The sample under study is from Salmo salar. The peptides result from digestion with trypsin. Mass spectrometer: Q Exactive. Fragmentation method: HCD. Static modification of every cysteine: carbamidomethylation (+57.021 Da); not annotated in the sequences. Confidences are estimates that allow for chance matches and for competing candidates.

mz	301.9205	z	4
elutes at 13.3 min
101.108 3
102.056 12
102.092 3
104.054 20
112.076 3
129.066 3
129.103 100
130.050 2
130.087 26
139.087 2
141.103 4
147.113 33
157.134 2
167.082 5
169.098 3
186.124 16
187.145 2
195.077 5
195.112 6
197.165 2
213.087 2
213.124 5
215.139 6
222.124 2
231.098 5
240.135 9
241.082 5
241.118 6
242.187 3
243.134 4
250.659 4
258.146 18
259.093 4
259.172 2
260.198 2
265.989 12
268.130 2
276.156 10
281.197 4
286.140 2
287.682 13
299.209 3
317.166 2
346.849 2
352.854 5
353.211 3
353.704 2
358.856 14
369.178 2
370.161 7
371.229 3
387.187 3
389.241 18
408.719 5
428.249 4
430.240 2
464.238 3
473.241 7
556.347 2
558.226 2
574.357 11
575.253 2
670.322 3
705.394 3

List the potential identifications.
{"LKEEMGKLEK": 0.99}

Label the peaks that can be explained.
K immonium 101.108
E immonium 102.056
M immonium 104.054
y1-H2O 129.103
y1-NH3 130.087
y1 147.113
b2 242.187
y4-NH3^2 250.659
y2-H2O 258.146
y4^2 259.172
y2 276.156
y5^2 287.682
int(GKL) 299.209
int(MGK) 317.166
int(KEE-H2O) 369.178
b3 371.229
int(KEE) 387.187
y3 389.241
b7^2 408.719
int(GKLE) 428.249
y8-H2O^2 473.241
y5-H2O 556.347
y5 574.357
b6-H2O 670.322
y6 705.394

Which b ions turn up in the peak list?
b2, b3 and b7.

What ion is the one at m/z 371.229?
Peak at m/z 371.229, assigned b3: the first 3 residues (LKE), charge 1+.